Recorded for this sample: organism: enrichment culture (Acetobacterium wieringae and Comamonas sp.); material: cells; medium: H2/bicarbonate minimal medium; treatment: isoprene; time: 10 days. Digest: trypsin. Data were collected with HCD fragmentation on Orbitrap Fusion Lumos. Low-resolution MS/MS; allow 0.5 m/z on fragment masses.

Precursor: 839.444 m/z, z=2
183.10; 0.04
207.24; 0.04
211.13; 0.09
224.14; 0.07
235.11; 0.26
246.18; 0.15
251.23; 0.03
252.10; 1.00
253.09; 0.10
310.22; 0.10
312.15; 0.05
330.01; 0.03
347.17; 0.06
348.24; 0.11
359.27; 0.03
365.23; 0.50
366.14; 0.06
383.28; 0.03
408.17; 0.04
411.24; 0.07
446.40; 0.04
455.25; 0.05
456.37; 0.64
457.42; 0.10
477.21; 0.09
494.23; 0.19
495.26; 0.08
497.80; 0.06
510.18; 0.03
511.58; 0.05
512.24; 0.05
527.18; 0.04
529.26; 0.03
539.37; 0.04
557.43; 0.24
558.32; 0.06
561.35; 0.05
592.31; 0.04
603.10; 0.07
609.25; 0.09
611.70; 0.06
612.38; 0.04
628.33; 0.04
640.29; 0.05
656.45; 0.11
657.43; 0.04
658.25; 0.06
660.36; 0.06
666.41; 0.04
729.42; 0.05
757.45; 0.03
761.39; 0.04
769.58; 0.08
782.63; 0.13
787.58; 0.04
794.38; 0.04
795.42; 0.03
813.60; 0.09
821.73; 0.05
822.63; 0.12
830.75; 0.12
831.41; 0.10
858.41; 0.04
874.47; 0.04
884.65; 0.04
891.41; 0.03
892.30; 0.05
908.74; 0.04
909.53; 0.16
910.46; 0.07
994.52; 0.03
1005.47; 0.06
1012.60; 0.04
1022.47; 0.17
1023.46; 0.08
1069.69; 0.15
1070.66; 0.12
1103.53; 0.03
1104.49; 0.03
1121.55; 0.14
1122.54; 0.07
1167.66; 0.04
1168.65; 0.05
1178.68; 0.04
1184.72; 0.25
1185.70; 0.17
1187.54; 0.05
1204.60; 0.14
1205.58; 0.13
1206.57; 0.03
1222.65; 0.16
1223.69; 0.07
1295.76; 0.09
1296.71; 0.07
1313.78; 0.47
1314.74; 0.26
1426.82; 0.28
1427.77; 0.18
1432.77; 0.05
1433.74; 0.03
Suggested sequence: NHIEN(+0.98)GQDIVTPLVK
Assignment confidence: near certain
Not ruled out: none
Molecular formula: C73H120N20O25
Monoisotopic mass: 1676.8733 Da
Backbone bonds with an ion: 13 of 14
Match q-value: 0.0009
Neutral mass: 1676.873 Da
Order not fixed by the main ion series: V14-K15
Fragment assignments: b2 (252.10), y4 (456.37), b3 (365.23), y12 (1313.78), y13 (1426.82), b2-NH3 (235.11), y12+i (1314.74), y11 (1184.72), y5 (557.43), b4 (494.23), y13+i (1427.77), b9 (1022.47), y11+i (1185.70), b11 (1222.65), b8 (909.53), y2 (246.18), y10 (1069.69), b11-H2O (1204.60), b10 (1121.55), y14²⁺ (782.63), p-H2O²⁺ (830.75), y10+i (1070.66), b3-NH3 (348.24), y6 (656.45), y4+i (457.42), b4-NH3 (477.21), b5 (609.25), y12-H2O (1295.76), y7 (769.58), b4+i (495.26), b9+i (1023.46), b8+i (910.46), b10+i (1122.54), a2 (224.14), b11+i (1223.69), b3-H2O (347.17), b9-NH3 (1005.47), y5+i (558.32), b3+i (366.14), b13 (1432.77), b8-NH3 (892.30), y5-H2O (539.37), y9 (1012.60), y11-NH3 (1167.66), b5-NH3 (592.31), y8 (884.65), b7 (794.38), b6 (666.41), b13+i (1433.74), y3 (359.27), b10-H2O (1103.53), b8-H2O (891.41)